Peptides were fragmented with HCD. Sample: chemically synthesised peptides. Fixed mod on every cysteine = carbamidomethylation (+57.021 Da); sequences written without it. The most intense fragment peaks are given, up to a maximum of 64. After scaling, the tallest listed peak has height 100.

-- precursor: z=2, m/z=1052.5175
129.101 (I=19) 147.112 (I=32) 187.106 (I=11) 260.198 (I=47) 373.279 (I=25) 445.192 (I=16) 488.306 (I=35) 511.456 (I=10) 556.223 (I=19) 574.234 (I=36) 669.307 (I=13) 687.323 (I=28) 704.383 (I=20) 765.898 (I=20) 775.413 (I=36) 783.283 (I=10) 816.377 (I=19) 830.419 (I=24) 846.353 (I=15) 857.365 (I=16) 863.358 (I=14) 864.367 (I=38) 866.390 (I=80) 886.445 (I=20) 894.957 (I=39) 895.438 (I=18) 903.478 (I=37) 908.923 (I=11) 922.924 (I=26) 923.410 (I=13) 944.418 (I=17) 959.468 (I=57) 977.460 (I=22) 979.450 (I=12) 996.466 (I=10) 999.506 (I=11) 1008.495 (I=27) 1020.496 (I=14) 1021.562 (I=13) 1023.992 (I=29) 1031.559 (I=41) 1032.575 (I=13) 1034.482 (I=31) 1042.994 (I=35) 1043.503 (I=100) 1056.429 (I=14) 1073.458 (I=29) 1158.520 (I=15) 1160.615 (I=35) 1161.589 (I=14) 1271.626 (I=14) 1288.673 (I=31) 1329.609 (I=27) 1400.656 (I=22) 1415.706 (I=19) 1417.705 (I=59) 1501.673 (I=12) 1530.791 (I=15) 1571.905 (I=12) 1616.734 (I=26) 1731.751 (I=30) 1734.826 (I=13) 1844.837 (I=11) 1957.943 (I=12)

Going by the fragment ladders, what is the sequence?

The precursor sits at m/z 1052.5175 with charge 2+, so the neutral mass is 2103.020 Da.

y series | from C-terminus | start H2O + H+ (19.018):
y1 147.112: +128.094 = K
y2 260.198: +113.086 = L/I
y3 373.279: +113.081 = L/I
y4 488.306: +115.027 = D
y6 704.383: +216.077 = a gap that could be D + T, or E + S
y7 775.413: +71.030 = A
y8 903.478: +128.065 = Q
y9 1031.559: +128.081 = K
y10 1160.615: +129.056 = E
y11 1288.673: +128.058 = Q
y12 1417.705: +129.032 = E
y13 1530.791: +113.086 = L/I
Step from the final y ion to the whole peptide (MH+): 573.24 = a gap, not read here

b ladder, starting at 1.007 for a proton, read from the N-terminus:
b? 187.106: +186.099 = a gap that could be W, or S + V
b? 445.192: +258.086 = tentatively E + E
b? 574.234: +129.042 = E
b? 687.323: +113.089 = L/I
b? 816.377: +129.054 = E
b? 944.418: +128.041 = Q
b? 1073.458: +129.040 = E
b? 1329.609: +256.151 = a gap that could be K + Q
b? 1400.656: +71.047 = A
b? 1616.734: +216.078 = a gap that could be D + T, or E + S
b? 1731.751: +115.017 = D
b? 1844.837: +113.086 = L/I
From the last b ion to the whole peptide (MH+, less water): 241.18 = a gap that could be K + L/I

The steps fix [gap 186.099][gap 258.086]ELEQEKQA[gap 216.078]DLLK, where a mass stands for residues that they leave open. L is written for L/I.

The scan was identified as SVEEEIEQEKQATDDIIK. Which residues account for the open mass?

The gap of 186.099 is SV, calculated 186.100.
The gap of 258.086 is EE, calculated 258.085.
The gap of 216.078 is TD, calculated 216.075.
Calculated mass 2103.022 Da; observed 2103.020 Da.

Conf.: 99%
Fragment assignments:
| m/z | ion |
|---|---|
| 1043.503 | parent-18^2 |
| 866.390 | b15^2 |
| 1417.705 | y12 |
| 959.468 | y16^2 |
| 260.198 | y2 |
| 1031.559 | y9 |
| 894.957 | y15^2 |
| 903.478 | y8 |
| 574.234 | b5 |
| 775.413 | y7 |
| 1160.615 | y10 |
| 488.306 | y4 |
| 147.112 | y1 |
| 1288.673 | y11 |
| 1731.751 | b15 |
| 1073.458 | b9 |
| 687.323 | b6 |
| 1329.609 | b11 |
| 1616.734 | b14 |
| 922.924 | b16^2 |
| 373.279 | y3 |
| 830.419 | y14^2 |
| 1400.656 | b12 |
| 765.898 | y13^2 |
| 704.383 | y6 |
| 886.445 | y8-17 |
| 816.377 | b7 |
| 129.101 | y1-18 |
| 556.223 | b5-18 |
| 944.418 | b8 |
| 857.365 | b15-18^2 |
| 445.192 | b4 |
| 1530.791 | y13 |
| 1271.626 | y11-17 |
| 1056.429 | b9-17 |
| 669.307 | b6-18 |
| 1957.943 | b17 |
| 979.450 | b17^2 |
| 1501.673 | b13 |
| 187.106 | b2 |
| 1844.837 | b16 |